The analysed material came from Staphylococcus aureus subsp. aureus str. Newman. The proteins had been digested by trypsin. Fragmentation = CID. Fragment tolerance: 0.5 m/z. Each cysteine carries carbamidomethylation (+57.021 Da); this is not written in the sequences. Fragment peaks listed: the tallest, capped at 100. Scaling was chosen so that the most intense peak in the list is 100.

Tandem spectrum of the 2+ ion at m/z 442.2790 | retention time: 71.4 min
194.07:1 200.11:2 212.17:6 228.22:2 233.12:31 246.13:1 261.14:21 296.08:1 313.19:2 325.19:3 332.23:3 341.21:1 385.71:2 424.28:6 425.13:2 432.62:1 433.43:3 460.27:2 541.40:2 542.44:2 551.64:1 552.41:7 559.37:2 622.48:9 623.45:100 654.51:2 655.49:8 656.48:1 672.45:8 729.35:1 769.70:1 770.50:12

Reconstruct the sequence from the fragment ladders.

With a charge of 2+, the precursor at m/z 442.2790 amounts to 882.543 Da as a neutral molecule.

y ions: C-terminus first, starting mass water plus a proton (19.018):
y? 212.17: +193.15 = residues not identified by this step
y? 325.19: +113.02 = L/I
y? 424.28: +99.09 = V
y? 552.41: +128.13 = K/Q
y? 623.45: +71.04 = A
y? 770.50: +147.05 = F
What remains between the final y ion and the whole peptide (MH+)? 113.05 = L/I

Series: b; read from: N-terminus; start: a proton (1.007):
b2 261.14: +260.13 = possibly E + M, or F + L/I, or L/I + M(+15.99), or P + Y (order not shown)
b3 332.23: +71.09 = A
b4 460.27: +128.04 = K/Q
b5 559.37: +99.10 = V
b6 672.45: +113.08 = L/I
Last b ion to MH+ minus water: 193.09 = residues not identified by this step

Result: LFA(K/Q)VL<193.15>, incomplete where a mass is shown. Leu and Ile weigh the same, so both are written L.

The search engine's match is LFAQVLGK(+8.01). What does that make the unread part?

GK(+8.01) accounts for the 193.15 gap (calc. 193.131).
Whole peptide: calculated 882.542 Da, measured 882.543.

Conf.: near certain, 99%
What each peak is: y2 = 212.17 | a2 = 233.12 | b2 = 261.14 | y3 = 325.19 | b3 = 332.23 | y7^2+ = 385.71 | y4 = 424.28 | y4 isotope = 425.13 | precursor-H2O^2+ = 433.43 | b4 = 460.27 | b5-H2O = 541.40 | y5 = 552.41 | b5 = 559.37 | y6 = 623.45 | b6-H2O = 654.51 | b6-NH3 = 655.49 | b6-NH3 isotope = 656.48 | b6 = 672.45 | y7 = 770.50